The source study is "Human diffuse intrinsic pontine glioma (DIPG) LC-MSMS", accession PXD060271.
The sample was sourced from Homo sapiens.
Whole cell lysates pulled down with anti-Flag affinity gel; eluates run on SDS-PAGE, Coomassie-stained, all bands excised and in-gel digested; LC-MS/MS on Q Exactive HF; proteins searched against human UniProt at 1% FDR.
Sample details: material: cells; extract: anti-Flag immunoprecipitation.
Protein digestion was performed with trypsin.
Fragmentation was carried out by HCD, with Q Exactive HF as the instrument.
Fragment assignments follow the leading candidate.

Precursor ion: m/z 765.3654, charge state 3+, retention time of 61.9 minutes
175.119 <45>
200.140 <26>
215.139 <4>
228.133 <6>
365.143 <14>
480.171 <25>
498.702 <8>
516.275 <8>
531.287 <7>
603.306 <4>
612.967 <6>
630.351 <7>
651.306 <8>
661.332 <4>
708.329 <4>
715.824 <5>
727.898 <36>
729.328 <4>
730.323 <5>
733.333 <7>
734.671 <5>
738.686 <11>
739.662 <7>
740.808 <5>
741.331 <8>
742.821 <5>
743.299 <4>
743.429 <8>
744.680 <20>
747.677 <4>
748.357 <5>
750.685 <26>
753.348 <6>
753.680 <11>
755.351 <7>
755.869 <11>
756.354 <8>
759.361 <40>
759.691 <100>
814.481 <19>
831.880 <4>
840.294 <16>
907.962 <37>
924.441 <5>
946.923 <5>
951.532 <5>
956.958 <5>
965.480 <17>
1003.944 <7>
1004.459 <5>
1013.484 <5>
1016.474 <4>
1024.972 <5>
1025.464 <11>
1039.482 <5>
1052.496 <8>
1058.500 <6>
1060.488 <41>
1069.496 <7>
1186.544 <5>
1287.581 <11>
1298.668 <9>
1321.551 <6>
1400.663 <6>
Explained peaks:
759.691	prec-NH3+++
175.119	y1
1060.488	b20++
759.361	prec-H2O+++
907.962	y17++
727.898	y13++
200.140	a2
480.171	b4
814.481	y8
965.480	y18++
840.294	b8
365.143	b3
1025.464	y19-NH3++
1298.668	y12
743.429	y7
498.702	b9++
630.351	y6
531.287	y5
228.133	b2
1024.972	y19-H2O++
956.958	y18-NH3++
951.532	y9
740.808	b13++
Assignment: NIDDGTSDRPYSHALVAGIDR and a sodium ion in place of a proton (+21.982 Da), position not fixed by the fragments (fairly high, 90%)
Protein: Large ribosomal subunit protein eL27 (RPL27, P61353)
Organism: Homo sapiens